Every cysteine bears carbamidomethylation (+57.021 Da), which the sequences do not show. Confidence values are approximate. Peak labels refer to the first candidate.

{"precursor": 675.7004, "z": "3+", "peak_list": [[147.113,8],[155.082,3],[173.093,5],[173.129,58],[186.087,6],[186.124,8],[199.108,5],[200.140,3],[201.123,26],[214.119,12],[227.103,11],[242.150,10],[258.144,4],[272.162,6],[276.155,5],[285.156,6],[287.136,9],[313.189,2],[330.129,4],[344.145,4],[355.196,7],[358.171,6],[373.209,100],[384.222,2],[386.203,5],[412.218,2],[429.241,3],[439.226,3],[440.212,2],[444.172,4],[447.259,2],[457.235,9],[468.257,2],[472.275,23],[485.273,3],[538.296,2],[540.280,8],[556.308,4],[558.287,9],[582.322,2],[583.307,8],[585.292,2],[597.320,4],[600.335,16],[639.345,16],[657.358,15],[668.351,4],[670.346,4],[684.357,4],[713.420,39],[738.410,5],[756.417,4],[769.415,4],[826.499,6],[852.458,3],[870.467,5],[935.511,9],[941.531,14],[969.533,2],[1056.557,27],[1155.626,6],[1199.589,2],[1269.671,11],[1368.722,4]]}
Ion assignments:
147.113: y1 +K
276.155: y2 +E
472.275: y4 +VP
600.335: y5 +Q
713.420: y6 +L
826.499: y7 +I
941.531: y8 +D
1056.557: y9 +D
1155.626: y10 +V
1269.671: y11 +N
201.123: b2 +SI
272.162: b3 +A
373.209: b4 +T
558.287: b6 +GQ
657.358: b7 +V
870.467: b9 +VN
969.533: b10 +V
1199.589: b12 +DD
258.144: y2-H2O
582.322: y5-H2O
583.307: y5-NH3
355.196: b4-H2O
412.218: b5-H2O
540.280: b6-H2O
639.345: b7-H2O
738.410: b8-H2O
852.458: b9-H2O
173.129: a2
155.082: int AT-H2O
173.093: int AT
186.087: int GQ
186.124: int VN-CO
199.108: int PE-CO
214.119: int VN
227.103: int PE
242.150: int LQ
285.156: int GQV
287.136: int TGQ
313.189: int VVN
330.129: int VDD
344.145: int DDI
358.171: int ATGQ
384.222: int GQVV
386.203: int TGQV
444.172: int NVDD
Ranking:
  SIATGQVVNVDDILQVPEK (confidence 99%)
Chemical formula: C88H149N23O31
Theoretical neutral mass: 2024.0790 Da
Error: +0.2 ppm
Bonds covered: 15 of 18
Stretches of unproven order: S1-I2, G5-Q6, V16-P17

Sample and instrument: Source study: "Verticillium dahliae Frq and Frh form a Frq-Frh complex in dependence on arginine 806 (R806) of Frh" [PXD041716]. This one is from Verticillium dahliae JR2. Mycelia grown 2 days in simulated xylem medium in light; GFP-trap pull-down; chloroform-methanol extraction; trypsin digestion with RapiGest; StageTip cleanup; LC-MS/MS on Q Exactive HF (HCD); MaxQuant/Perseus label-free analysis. Conditions of this sample: strain: JR2; material: mycelium; medium: simulated xylem medium; time: 2 days; extract: GFP pull-down eluate. The digestion used trypsin. Run on Q Exactive HF. Fragment peaks have been charge-reduced to 1+ wherever their charge could be determined.